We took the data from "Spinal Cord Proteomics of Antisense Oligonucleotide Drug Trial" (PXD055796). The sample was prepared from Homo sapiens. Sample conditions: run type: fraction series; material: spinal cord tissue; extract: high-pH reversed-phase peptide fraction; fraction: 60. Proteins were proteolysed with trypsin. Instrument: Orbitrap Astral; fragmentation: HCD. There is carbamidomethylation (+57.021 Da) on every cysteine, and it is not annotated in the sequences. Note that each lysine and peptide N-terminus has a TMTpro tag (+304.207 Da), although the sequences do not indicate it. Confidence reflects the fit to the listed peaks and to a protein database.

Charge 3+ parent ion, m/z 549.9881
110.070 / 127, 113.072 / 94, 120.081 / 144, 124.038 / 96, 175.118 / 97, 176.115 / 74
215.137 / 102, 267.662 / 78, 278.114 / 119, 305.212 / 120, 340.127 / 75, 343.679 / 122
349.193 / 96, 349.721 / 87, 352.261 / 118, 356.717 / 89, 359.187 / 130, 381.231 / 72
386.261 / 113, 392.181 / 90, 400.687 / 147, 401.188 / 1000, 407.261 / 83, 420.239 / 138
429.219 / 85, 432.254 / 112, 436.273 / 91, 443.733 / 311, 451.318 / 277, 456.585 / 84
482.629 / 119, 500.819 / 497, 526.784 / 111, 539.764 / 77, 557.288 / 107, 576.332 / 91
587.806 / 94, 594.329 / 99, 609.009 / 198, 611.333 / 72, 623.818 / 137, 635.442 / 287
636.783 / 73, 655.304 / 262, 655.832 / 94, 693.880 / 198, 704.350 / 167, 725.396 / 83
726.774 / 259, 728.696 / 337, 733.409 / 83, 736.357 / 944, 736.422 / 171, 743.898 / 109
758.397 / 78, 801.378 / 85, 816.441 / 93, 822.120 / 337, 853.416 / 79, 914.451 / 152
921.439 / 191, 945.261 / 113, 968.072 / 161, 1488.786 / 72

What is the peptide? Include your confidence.
DHEN(deam)IVIAK [firm, 98%]

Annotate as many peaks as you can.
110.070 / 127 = imm H, 113.072 / 94 = unknown, 120.081 / 144 = unknown, 124.038 / 96 = unknown, 175.118 / 97 = unknown, 176.115 / 74 = unknown
215.137 / 102 = unknown, 267.662 / 78 = unknown, 278.114 / 119 = unknown, 305.212 / 120 = cleaved tag, 340.127 / 75 = unknown, 343.679 / 122 = b3 2+
349.193 / 96 = unknown, 349.721 / 87 = unknown, 352.261 / 118 = unknown, 356.717 / 89 = unknown, 359.187 / 130 = unknown, 381.231 / 72 = unknown
386.261 / 113 = unknown, 392.181 / 90 = b4-H2O 2+, 400.687 / 147 = unknown, 401.188 / 1000 = b4 2+, 407.261 / 83 = unknown, 420.239 / 138 = b1
429.219 / 85 = unknown, 432.254 / 112 = unknown, 436.273 / 91 = unknown, 443.733 / 311 = unknown, 451.318 / 277 = y1, 456.585 / 84 = unknown
482.629 / 119 = unknown, 500.819 / 497 = unknown, 526.784 / 111 = unknown, 539.764 / 77 = unknown, 557.288 / 107 = unknown, 576.332 / 91 = unknown
587.806 / 94 = unknown, 594.329 / 99 = unknown, 609.009 / 198 = unknown, 611.333 / 72 = unknown, 623.818 / 137 = unknown, 635.442 / 287 = y3
636.783 / 73 = unknown, 655.304 / 262 = unknown, 655.832 / 94 = unknown, 693.880 / 198 = unknown, 704.350 / 167 = unknown, 725.396 / 83 = unknown
726.774 / 259 = unknown, 728.696 / 337 = unknown, 733.409 / 83 = unknown, 736.357 / 944 = unknown, 736.422 / 171 = unknown, 743.898 / 109 = unknown
758.397 / 78 = unknown, 801.378 / 85 = b4, 816.441 / 93 = unknown, 822.120 / 337 = unknown, 853.416 / 79 = unknown, 914.451 / 152 = b5
921.439 / 191 = unknown, 945.261 / 113 = unknown, 968.072 / 161 = unknown, 1488.786 / 72 = unknown

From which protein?
Protein disulfide-isomerase (P4HB, P07237), residues 416 to 424.